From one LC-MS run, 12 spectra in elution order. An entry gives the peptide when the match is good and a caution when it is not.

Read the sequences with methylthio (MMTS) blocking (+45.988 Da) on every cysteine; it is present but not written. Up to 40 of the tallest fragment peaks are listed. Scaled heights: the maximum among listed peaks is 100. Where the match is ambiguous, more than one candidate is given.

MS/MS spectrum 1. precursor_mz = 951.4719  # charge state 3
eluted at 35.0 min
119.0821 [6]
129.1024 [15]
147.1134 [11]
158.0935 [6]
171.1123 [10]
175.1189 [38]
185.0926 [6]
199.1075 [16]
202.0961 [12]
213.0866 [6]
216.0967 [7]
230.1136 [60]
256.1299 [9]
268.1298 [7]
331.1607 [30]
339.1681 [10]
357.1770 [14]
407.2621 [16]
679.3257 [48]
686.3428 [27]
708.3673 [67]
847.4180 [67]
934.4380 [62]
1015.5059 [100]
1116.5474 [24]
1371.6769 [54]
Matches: unknown
Precursor neutral mass: 2851.394 Da

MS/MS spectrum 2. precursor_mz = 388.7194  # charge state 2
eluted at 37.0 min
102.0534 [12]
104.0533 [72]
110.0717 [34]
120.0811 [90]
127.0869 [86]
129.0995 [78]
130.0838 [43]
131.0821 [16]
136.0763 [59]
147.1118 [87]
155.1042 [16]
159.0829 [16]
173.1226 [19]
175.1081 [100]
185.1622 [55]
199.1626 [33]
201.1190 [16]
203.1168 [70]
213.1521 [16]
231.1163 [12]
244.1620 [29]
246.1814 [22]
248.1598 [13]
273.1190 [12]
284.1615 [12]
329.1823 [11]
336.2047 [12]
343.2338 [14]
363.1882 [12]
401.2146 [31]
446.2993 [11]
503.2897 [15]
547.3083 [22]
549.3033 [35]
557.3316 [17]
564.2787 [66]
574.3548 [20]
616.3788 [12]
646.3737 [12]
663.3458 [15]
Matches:
* IGMVQTK - 65%
* another sequence or form - 35%
Precursor neutral mass: 775.424 Da
What each peak is: 104.0533 [immonium M], 130.0838 [y_1-NH3], 147.1118 [y_1], 248.1598 [y_2], 401.2146 [b_4], 663.3458 [y_6]

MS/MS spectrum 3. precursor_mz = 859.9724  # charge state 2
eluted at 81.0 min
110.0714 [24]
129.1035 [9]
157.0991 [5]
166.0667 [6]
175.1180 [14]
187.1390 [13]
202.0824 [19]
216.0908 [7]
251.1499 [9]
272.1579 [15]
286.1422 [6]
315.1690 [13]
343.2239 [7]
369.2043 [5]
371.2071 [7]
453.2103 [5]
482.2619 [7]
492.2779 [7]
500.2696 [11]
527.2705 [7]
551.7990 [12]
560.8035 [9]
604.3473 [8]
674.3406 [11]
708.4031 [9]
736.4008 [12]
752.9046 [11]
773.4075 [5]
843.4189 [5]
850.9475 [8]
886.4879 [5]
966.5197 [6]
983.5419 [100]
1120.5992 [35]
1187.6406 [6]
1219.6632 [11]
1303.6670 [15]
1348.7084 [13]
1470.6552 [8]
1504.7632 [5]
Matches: not identified
Precursor neutral mass: 1717.930 Da

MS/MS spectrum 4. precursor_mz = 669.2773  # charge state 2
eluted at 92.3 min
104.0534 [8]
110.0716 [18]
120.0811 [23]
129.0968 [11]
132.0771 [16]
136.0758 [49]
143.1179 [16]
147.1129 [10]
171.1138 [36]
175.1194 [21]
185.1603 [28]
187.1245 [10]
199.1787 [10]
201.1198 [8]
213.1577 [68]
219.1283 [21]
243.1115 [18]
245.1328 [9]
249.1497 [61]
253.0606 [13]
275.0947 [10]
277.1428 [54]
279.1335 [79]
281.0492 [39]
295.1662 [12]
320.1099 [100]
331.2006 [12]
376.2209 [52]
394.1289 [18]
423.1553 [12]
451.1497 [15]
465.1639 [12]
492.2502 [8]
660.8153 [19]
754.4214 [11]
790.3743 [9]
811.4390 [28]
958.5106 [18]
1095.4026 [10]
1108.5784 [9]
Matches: unidentified
Precursor neutral mass: 1336.540 Da

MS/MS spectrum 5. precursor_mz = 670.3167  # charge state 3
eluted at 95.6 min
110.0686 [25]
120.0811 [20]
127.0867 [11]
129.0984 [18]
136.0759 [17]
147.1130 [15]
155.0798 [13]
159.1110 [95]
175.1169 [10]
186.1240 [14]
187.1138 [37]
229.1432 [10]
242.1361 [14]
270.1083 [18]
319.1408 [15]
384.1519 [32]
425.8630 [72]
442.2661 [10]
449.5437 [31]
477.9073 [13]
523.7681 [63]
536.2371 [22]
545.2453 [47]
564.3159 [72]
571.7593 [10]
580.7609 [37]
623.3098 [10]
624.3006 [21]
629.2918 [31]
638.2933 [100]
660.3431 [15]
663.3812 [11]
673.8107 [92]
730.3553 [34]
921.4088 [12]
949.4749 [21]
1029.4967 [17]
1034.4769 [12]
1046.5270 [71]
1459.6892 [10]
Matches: no peptide assigned
Precursor neutral mass: 2007.928 Da

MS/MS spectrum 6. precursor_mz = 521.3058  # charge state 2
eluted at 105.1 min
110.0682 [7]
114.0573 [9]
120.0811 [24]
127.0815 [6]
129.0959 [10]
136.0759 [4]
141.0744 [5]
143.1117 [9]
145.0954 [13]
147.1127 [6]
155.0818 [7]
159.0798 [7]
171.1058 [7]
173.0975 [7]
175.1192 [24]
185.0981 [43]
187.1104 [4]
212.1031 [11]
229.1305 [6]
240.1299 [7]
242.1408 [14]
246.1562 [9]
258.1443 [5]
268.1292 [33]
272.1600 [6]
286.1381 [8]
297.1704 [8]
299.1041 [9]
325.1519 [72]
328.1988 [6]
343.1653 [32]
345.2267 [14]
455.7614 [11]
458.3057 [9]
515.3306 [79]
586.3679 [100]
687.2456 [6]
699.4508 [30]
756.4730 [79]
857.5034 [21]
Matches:
* LAQEAALVAR - 25%
* (+42.01)-AATTGVKVPR - 15%
* another sequence or form - 60%
More than one sequence is compatible with the scan.
Precursor neutral mass: 1040.597 Da
What each peak is, assuming the first: 175.1192 [y_1], 229.1305 [y_2-NH3], 246.1562 [y_2], 328.1988 [y_3-NH3], 345.2267 [y_3], 455.7614 [y_9-H2O++], 458.3057 [y_4]

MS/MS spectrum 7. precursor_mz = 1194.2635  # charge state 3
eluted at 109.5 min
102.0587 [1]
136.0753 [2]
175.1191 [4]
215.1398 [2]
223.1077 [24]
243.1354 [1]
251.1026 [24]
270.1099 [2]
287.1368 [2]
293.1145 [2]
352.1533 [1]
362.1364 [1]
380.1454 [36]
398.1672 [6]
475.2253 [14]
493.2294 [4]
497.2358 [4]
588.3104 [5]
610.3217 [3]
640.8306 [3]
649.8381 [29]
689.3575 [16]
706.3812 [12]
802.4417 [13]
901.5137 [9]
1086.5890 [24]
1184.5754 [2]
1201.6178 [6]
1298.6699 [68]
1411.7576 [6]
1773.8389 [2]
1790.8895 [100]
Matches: unknown
Precursor neutral mass: 3579.769 Da

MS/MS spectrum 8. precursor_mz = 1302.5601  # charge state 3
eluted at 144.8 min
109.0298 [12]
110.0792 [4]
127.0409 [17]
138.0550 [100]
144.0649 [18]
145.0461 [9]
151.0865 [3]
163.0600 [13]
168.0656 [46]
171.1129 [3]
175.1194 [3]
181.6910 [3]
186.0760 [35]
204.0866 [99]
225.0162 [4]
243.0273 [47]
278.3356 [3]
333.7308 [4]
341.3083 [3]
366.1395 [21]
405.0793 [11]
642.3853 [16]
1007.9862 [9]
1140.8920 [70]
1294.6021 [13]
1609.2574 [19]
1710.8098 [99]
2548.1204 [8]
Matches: unassigned
Precursor neutral mass: 3904.658 Da

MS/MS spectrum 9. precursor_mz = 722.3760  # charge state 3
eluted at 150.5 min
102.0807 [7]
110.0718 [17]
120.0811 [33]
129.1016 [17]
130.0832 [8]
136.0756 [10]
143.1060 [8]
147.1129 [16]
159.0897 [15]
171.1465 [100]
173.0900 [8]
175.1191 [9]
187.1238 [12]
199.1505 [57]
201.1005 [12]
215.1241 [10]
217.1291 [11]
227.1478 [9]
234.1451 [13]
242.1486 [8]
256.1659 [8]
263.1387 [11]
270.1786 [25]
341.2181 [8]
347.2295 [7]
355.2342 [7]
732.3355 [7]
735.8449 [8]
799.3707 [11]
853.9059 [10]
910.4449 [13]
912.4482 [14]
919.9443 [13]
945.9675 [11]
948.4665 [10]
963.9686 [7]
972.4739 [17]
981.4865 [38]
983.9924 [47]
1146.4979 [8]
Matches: unknown
Precursor neutral mass: 2164.106 Da

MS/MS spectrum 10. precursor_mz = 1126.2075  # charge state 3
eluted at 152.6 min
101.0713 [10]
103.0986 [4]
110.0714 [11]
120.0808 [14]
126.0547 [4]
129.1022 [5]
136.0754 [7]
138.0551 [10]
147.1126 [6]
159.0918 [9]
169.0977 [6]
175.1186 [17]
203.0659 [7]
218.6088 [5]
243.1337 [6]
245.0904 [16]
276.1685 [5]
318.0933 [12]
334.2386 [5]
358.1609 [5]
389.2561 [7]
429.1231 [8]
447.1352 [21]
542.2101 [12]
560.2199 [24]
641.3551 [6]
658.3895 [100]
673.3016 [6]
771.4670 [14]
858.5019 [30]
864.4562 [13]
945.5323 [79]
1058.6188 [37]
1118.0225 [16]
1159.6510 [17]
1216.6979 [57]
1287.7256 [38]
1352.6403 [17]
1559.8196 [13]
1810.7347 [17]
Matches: no confident match
Precursor neutral mass: 3375.601 Da

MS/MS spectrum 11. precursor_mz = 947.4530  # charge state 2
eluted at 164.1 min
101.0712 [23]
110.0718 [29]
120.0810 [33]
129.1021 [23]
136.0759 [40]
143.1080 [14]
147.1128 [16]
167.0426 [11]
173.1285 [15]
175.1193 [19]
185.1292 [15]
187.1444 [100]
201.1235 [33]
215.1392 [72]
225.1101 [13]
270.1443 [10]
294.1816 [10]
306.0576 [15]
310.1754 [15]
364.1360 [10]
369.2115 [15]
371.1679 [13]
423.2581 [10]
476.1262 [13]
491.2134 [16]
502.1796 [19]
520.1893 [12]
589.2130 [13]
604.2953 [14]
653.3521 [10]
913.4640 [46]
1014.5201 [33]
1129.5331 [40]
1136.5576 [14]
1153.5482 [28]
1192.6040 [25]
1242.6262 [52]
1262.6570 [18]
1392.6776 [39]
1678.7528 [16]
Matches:
* TICSSILDTPYTEIYK as its M+1 isotope - 90%
Explained intensity: 60%
Precursor neutral mass: 1892.891 Da (M+1 peak)
What each peak is: 129.1021 [y_1-H2O], 136.0759 [immonium Y], 147.1128 [y_1], 173.1285 [internal SI-CO], 187.1444 [a_2], 201.1235 [internal SI], 215.1392 [b_2], 310.1754 [y_2], 364.1360 [b_3], 423.2581 [y_3], 491.2134 [internal PYTE], 520.1893 [b_5-H2O], 604.2953 [internal PYTEI], 653.3521 [y_5], 913.4640 [y_7], 1014.5201 [y_8], 1129.5331 [y_9], 1242.6262 [y_10], 1678.7528 [y_14]

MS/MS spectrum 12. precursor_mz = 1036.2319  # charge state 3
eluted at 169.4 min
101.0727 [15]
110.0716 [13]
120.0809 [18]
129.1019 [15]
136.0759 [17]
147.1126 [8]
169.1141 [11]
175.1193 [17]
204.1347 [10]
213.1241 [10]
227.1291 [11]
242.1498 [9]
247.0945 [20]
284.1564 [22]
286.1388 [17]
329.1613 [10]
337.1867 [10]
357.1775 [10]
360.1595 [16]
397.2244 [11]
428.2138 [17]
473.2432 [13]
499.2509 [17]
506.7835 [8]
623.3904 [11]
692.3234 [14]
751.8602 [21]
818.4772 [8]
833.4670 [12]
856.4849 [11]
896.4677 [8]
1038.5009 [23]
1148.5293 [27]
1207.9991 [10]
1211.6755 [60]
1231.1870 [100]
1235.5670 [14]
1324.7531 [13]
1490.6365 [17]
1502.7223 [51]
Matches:
* ADVAAAFPGLSAEQLVELIPNKEELNVIR - 90%
Explained intensity: 38%
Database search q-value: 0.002
Precursor neutral mass: 3105.674 Da
What each peak is: 120.0809 [immonium F], 175.1193 [y_1], 242.1498 [internal VAA], 286.1388 [b_3], 357.1775 [b_4], 428.2138 [b_5], 499.2509 [b_6], 1211.6755 [y_10], 1231.1870 [y_22++], 1324.7531 [y_11]

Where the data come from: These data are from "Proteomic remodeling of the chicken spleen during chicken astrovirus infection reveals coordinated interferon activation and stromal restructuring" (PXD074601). Species of origin: Gallus gallus. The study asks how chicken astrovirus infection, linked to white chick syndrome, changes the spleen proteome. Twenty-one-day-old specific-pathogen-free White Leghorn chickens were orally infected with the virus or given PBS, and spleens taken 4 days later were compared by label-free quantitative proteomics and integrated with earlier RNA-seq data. Experimental condition: strain: specific-pathogen-free White Leghorn; material: spleen; time: 4 days post-infection. Proteins were digested with trypsin. The mass spectrometer was Q Exactive.